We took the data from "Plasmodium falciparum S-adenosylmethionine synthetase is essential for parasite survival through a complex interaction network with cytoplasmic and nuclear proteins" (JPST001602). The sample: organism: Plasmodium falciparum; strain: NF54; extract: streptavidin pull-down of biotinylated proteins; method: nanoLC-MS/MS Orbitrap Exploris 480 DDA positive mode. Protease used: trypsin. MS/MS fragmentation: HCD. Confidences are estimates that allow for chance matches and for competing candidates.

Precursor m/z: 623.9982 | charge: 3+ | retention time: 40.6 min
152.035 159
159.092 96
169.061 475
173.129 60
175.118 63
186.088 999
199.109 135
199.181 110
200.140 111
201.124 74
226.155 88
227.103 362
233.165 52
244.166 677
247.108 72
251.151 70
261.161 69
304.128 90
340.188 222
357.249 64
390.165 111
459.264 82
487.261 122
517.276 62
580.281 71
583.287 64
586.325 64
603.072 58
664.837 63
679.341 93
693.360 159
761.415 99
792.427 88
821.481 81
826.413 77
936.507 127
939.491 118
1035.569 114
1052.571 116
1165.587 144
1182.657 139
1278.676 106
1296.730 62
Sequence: GQYPELFVDDVLHIPK (99%)
Modified residues: none; Molecular formula: C88H132N20O25; Calculated mass: 1868.9672 Da; Error: +2.9 ppm; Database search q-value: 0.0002; Observed mass: 1868.973 Da; Residues whose order the peaks leave open: G1-Q2, P4-L6, D10-H13, P15-K16
Explained peaks:
m/z 186.088: b2
m/z 244.166: y2
m/z 169.061: b2-NH3
m/z 227.103: int(PE)
m/z 340.188: int(PEL)
m/z 1182.657: y10
m/z 199.109: int(PE-CO)
m/z 936.507: y8
m/z 1035.569: y9
m/z 390.165: int(YPE)
m/z 761.415: y13^2
m/z 226.155: y2-H2O
m/z 821.481: y7
m/z 251.151: int(LH)
m/z 261.161: int(LF)
m/z 357.249: y3
m/z 586.325: int(PELFV)
m/z 233.165: int(LF-CO)